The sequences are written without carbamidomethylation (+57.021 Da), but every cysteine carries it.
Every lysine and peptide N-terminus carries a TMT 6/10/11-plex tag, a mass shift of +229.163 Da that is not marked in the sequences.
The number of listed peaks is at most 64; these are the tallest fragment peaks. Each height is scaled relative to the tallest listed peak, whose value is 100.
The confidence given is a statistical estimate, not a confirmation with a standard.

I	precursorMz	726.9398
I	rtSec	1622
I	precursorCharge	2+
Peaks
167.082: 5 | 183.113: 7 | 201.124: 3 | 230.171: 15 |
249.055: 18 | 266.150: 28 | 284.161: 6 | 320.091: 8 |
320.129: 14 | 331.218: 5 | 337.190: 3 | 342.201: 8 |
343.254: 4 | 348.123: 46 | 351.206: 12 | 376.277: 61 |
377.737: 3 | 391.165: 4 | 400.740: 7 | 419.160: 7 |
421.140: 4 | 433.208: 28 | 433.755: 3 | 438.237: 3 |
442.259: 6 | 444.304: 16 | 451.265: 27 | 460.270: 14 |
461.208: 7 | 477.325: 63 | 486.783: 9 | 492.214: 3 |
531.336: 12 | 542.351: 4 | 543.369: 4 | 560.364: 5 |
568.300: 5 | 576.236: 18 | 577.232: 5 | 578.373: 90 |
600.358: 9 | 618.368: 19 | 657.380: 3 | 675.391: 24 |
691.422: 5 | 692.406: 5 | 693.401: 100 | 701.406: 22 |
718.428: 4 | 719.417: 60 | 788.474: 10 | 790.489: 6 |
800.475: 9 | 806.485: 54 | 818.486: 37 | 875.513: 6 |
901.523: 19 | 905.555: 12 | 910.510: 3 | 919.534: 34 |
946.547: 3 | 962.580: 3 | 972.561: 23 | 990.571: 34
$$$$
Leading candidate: LTVYEELK [fairly confident, 90%]
Modified residues: only the fixed ones
Formula: C62[13C]8H115N11[15N]2O19
Calculated mass: 1451.8641 Da
Error: +0.6 ppm
Share of listed intensity explained: 10%
Bonds covered: 4 of 7
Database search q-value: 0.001
Protein's organism: Chlamydomonas reinhardtii
Precursor neutral mass: 1451.865 Da
Stretches of unproven order: Y4-L7
Ions assigned: y1 (376.28), y5 (910.51), b1 (343.25), b2 (444.30), b3 (543.37), precursor-NH3^2 (718.43), tag ion (230.17)

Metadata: Sampled organism(s): Chlamydomonas reinhardtii. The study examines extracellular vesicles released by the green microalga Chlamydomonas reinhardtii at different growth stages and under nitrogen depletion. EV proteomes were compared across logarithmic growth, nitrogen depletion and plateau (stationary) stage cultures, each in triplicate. Recorded for this sample: material: extracellular vesicles from culture medium. Proteins were digested with trypsin. Recorded with HCD fragmentation (instrument: Orbitrap Fusion).